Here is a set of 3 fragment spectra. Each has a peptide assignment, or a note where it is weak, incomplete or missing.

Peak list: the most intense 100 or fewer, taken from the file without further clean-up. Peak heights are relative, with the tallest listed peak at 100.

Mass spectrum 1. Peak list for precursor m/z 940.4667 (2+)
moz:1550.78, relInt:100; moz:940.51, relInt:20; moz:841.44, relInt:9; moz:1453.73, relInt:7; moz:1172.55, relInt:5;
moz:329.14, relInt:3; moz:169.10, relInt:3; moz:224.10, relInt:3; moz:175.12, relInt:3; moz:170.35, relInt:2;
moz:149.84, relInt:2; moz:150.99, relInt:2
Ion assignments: y1 at 175.12; y7 at 841.44; y10 at 1172.55; y13 at 1453.73; y14 at 1550.78; b4 at 329.14; int AP at 169.10
Putative peptide: AGEAPPALDSEPAQELQR as its M+1 isotope 90%
Modifications: none
Chemical formula: C79H127N23O30

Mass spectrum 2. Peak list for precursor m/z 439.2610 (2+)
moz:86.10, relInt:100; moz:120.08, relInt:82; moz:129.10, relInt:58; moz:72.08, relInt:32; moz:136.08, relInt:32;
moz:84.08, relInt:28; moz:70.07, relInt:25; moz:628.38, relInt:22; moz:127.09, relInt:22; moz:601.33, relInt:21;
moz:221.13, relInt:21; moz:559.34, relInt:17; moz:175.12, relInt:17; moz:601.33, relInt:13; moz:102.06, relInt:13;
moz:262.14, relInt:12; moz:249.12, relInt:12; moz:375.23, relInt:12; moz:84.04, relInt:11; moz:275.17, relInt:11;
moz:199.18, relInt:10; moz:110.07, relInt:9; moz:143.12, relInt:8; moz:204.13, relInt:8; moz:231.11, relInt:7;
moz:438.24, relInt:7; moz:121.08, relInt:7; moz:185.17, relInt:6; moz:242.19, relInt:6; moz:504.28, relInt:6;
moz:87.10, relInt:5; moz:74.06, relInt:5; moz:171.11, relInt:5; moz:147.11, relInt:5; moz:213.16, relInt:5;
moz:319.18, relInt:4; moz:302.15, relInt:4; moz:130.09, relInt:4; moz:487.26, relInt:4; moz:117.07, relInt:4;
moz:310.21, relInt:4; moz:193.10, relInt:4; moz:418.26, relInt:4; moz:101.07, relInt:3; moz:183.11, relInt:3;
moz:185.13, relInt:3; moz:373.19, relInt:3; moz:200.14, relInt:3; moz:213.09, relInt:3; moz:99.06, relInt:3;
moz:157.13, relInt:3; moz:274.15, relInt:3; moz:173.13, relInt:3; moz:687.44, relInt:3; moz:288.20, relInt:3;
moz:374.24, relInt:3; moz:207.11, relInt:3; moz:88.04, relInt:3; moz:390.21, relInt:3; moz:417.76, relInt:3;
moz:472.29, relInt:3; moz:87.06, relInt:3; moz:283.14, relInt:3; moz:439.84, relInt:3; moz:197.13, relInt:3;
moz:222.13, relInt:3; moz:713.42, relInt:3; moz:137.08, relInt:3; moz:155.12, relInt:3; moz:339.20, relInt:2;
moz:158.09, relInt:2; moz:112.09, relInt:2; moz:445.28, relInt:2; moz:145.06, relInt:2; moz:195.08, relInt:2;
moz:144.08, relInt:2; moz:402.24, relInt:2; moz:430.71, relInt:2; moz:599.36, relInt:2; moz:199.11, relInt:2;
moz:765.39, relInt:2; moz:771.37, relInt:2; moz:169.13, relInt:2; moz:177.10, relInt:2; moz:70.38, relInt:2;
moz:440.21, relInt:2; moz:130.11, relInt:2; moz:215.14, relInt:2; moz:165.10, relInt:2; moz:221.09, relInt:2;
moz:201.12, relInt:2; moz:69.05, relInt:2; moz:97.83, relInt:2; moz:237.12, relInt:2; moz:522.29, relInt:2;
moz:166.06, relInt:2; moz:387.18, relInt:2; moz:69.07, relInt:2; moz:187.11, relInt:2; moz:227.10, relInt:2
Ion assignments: y2 at 262.14; y5 at 559.34; b2 at 319.18; b3 at 390.21; y6-NH3 at 713.42; b2-NH3 at 302.15; b3-NH3 at 373.19; b5-NH3 at 599.36; imm. K-NH3 at 84.08; imm. L/I at 86.10; imm. D at 88.04; imm. F at 120.08; imm. L/I isotope at 87.10; imm. F isotope at 121.08
Putative peptide: FK(carb)ALLKD 60%

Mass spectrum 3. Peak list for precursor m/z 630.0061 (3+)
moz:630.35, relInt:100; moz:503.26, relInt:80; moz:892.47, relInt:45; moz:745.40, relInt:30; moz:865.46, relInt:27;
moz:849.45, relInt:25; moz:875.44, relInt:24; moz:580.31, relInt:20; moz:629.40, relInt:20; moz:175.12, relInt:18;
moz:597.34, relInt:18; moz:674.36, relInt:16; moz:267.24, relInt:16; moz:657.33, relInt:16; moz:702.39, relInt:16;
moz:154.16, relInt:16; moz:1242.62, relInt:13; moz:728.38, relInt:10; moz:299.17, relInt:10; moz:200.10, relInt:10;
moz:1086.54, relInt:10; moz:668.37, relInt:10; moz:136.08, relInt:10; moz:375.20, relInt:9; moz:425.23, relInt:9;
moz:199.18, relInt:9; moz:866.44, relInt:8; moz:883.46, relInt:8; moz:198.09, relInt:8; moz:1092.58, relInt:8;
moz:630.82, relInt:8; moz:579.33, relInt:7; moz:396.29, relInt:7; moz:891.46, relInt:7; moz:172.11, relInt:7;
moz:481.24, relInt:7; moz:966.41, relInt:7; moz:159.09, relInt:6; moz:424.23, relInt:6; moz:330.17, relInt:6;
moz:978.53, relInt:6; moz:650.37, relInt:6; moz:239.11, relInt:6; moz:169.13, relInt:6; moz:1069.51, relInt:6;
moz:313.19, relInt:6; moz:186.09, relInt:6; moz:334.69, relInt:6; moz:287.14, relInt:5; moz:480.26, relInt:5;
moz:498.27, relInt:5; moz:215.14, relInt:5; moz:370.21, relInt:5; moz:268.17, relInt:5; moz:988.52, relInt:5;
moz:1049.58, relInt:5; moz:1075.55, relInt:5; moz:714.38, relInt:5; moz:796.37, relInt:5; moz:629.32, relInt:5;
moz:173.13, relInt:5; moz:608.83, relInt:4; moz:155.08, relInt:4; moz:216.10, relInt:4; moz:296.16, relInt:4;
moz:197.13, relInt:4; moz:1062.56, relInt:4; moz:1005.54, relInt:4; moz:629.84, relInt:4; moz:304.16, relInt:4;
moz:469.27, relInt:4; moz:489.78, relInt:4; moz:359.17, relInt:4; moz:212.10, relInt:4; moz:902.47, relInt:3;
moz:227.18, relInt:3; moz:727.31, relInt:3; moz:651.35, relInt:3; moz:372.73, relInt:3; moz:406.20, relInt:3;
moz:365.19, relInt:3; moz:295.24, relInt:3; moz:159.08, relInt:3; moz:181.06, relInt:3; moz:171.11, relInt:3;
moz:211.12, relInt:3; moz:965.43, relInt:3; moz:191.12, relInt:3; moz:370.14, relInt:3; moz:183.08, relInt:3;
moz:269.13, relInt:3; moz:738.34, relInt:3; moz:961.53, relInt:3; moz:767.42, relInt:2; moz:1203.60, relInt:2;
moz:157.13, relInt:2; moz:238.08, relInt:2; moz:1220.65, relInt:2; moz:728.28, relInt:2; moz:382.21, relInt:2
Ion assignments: y1 at 175.12; y2 at 304.16; y3 at 375.20; y5 at 503.26; y6 at 674.36; y7 at 745.40; y8 at 892.47; y9 at 1005.54; y10 at 1092.58; y11 at 1220.65; b2 at 200.10; b3 at 313.19; b4 at 370.21; b5 at 498.27; b6 at 597.34; b7 at 668.37; b9 at 883.46; y2-NH3 at 287.14; y6-NH3 at 657.33; y7-NH3 at 728.38; y8-NH3 at 875.44; y9-NH3 at 988.52; y10-NH3 at 1075.55; y11-NH3 at 1203.60; b2-NH3 at 183.08; b3-NH3 at 296.16; b5-H2O at 480.26; b5-NH3 at 481.24; b6-H2O at 579.33; b6-NH3 at 580.31; b7-H2O at 650.37; b7-NH3 at 651.35; b9-H2O at 865.46; b9-NH3 at 866.44; b10-H2O at 978.53; a2 at 172.11; int IG at 171.11; int GQ at 186.09; int QS-H2O at 198.09; int QS at 216.10; int IGQ at 299.17
Putative peptide: QAIGQVAQSLFAK(carb)GAAER 90%
Modifications: carbamylation on K13
Chemical formula: C81H134N26O26
Protein's organism: Pseudomonas aeruginosa

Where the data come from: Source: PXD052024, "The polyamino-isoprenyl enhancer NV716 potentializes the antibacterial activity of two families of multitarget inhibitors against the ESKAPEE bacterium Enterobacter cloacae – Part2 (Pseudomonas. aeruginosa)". The biological material was derived from Pseudomonas aeruginosa BWHPSA046. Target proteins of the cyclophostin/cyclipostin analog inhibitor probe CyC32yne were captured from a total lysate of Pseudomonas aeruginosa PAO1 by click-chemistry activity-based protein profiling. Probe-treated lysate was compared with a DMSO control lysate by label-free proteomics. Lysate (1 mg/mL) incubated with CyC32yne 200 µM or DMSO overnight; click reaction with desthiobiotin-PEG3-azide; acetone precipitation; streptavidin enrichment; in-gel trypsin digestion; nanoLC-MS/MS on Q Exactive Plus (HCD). Proteins were digested with trypsin. The instrument was Q Exactive Plus. Processing: isotope clusters collapsed and converted to charge 1; other peaks left as measured.